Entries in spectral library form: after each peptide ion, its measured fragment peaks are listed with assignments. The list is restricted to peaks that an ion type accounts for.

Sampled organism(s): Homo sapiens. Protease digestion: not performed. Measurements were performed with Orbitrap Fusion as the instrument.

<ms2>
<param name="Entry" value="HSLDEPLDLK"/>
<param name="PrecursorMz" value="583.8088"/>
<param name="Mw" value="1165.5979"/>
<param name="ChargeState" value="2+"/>
<mzs>102.055 110.071 129.103 130.086 147.113 225.099 242.188 260.198 326.172 453.210 564.247 574.801 889.413 907.417 1029.557</mzs>
<intensities>11 100 64 21 20 39 10 51 31 15 13 22 30 47 49</intensities>
<assignment>"imm E" "imm H" "y_1-H2O" "y_1-NH3" "y_1" "b_2" "y_2-H2O" "y_2" "internal-PLD" "b_4" "b_5-H2O" "precursor-H2O++" "b_8-H2O" "b_8" "y_9"</assignment>
</ms2>
Assignment confidence: very high

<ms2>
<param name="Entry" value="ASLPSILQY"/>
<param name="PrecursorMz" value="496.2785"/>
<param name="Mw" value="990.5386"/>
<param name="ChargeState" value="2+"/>
<mzs>101.070 131.082 136.076 141.066 159.077 182.082 254.150 272.161 280.166 292.130 293.114 298.177 310.140 314.208 351.203 355.234 369.213 406.199 411.261 423.225 438.236 456.246 539.319 541.337 551.320 569.329 664.403 720.391</mzs>
<intensities>24 8 61 10 14 79 37 6 100 68 53 98 13 8 11 4 8 12 39 5 18 10 16 7 24 11 6 11</intensities>
<assignment>"imm Q" "a_2" "imm Y" "b_2-H2O" "b_2" "y_1" "b_3-H2O" "b_3" "internal-SLP-H2O" "y_2-H2O" "y_2-NH3" "internal-SLP" "y_2" "internal-SIL" "b_4-H2O" "internal-ILQ" "b_4" "y_3-NH3" "internal-LPSI" "y_3" "b_5-H2O" "b_5" "internal-PSILQ" "a_6" "b_6-H2O" "b_6" "b_7-H2O" "y_6"</assignment>
</ms2>
Assignment confidence: very high

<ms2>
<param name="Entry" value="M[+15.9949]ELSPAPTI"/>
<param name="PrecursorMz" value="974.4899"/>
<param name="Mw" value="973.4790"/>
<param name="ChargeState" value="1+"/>
<mzs>141.102 169.097 171.113 185.092 199.108 201.123 215.139 233.150 249.091 256.130 266.149 277.086 298.176 312.193 326.172 330.203 367.199 369.214 390.170 401.239 413.204 449.207 459.191 477.202 498.293 556.246 574.258 581.294 585.326 617.297 627.283 645.291</mzs>
<intensities>2 6 6 3 23 2 2 11 8 4 2 24 3 8 7 100 4 3 44 8 5 3 10 23 33 3 2 8 8 3 5 6</intensities>
<assignment>"internal-PA-CO" "internal-PA" "internal-PT-CO" "internal-SP" "internal-PT" "internal-LS" "y_2-H2O" "y_2" "a_2" "internal-SPA" "internal-PAP" "b_2" "internal-LSP" "y_3-H2O" "b_3-CH4SO" "y_3" "internal-PAPT" "internal-LSPA" "b_3" "y_4" "b_4-CH4SO" "a_4" "b_4-H2O" "b_4" "y_5" "b_5-H2O" "b_5" "b_6-CH4SO" "y_6" "a_6" "b_6-H2O" "b_6"</assignment>
</ms2>
Assignment confidence: very high

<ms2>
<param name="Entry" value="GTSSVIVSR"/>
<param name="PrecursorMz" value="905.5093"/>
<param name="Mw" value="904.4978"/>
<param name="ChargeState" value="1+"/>
<mzs>157.108 175.119 185.165 187.107 213.161 256.129 262.151 274.140 300.193 315.131 333.142 361.219 387.223 404.215 414.199 432.210 457.277 474.305 517.297 527.283 545.294 573.372 626.351 644.363 660.408 747.441 887.496 888.488</mzs>
<intensities>2 29 4 2 4 9 10 4 6 21 4 9 4 13 49 31 6 8 3 22 12 3 4 4 4 4 100 19</intensities>
<assignment>"y_1-H2O" "y_1" "internal-VI-CO" "internal-SV" "internal-VI" "internal-SSV-H2O" "y_2" "internal-SSV" "internal-SVI" "b_4-H2O" "b_4" "y_3" "internal-SSVI" "a_5" "b_5-H2O" "b_5" "y_4-NH3" "y_4" "a_6" "b_6-H2O" "b_6" "y_5" "b_7-H2O" "b_7" "y_6" "y_7" "precursor-H2O" "precursor-NH3"</assignment>
</ms2>
Assignment confidence: very high